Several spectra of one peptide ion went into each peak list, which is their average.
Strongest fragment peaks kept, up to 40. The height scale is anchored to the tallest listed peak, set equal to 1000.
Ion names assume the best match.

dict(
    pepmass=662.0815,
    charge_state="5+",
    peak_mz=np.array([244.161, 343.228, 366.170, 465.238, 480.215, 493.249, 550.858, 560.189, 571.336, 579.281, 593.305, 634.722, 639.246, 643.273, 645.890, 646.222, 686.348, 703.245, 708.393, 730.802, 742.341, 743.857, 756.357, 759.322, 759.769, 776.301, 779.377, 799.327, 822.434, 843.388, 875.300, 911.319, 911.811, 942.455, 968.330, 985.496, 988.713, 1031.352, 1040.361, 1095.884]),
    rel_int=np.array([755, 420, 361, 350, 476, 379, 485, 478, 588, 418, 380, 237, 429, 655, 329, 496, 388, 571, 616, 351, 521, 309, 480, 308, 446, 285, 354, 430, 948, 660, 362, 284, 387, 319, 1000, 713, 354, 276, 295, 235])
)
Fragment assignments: {"244.161": "y2", "343.228": "y3", "571.336": "y5", "708.393": "y6", "822.434": "y7", "985.496": "y8", "493.249": "y8(2+)", "593.305": "y10(2+)", "686.348": "y11(2+)", "743.857": "y12(2+)", "779.377": "y13(2+)", "639.246": "b5", "776.301": "b6", "759.769": "b12(2+)", "560.189": "b13(3+)", "875.300": "b14(2+)", "968.330": "b16(2+)", "645.890": "b16(3+)", "988.713": "b24(3+)", "1095.884": "b18-18(2+)", "366.170": "int(LHD)", "465.238": "int(HIDV)", "480.215": "int(NHID)", "646.222": "b16(3+)+i"}
Best hit: [Acetyl]-AC[Carbamidomethyl]LHDHSC[Carbamidomethyl]EDHNC[Carbamidomethyl]AADWSLYNHIDVPK (prob. 0.99)
Modified residues: acetylation on the N-terminus, carbamidomethylation on C2, carbamidomethylation on C8 and carbamidomethylation on C13
Molecular formula: C139H200N42O47S3
Theoretical neutral mass: 3305.3713 Da
Matched intensity: 63%
Bond coverage: 14 of 26
Order not shown by the fragments: A1-D5, S7-N12, S18-L19, I23-D24, P26-K27

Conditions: Sample: Zea mays. Fragmentation method: CID.